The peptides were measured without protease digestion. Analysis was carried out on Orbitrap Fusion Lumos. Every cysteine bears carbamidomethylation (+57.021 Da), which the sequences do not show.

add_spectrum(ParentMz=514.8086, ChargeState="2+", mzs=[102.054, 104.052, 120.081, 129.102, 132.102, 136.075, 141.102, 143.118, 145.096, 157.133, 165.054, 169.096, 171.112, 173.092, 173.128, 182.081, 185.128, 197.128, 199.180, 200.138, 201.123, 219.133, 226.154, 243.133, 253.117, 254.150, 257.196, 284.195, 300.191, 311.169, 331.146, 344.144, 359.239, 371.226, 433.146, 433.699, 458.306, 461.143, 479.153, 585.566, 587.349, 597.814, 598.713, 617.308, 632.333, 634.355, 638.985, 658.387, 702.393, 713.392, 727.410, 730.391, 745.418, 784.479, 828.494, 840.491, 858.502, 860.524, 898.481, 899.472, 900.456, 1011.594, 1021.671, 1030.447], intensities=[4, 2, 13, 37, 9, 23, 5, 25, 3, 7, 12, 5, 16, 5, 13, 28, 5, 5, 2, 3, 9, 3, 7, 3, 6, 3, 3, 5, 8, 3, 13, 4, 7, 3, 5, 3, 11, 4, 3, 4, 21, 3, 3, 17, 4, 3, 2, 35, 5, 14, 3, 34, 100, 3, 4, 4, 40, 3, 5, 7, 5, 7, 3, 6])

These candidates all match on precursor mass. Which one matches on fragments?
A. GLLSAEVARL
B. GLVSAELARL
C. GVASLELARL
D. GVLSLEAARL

The answer is A. How many b and y ions does each candidate match? 10 for A, 4 for B, 2 for C and 2 for D.

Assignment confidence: 0.99
Labelled peaks: 745.418 = y7; 858.502 = y8; 658.387 = y6; 143.118 = a2; 587.349 = y5; 171.112 = b2; 173.128 = internal LS-CO; 458.306 = y4; 132.102 = y1; 201.123 = internal LS; 359.239 = y3; 284.195 = b3; 102.054 = imm E; 840.491 = y8-H2O; 727.410 = y7-H2O; 371.226 = b4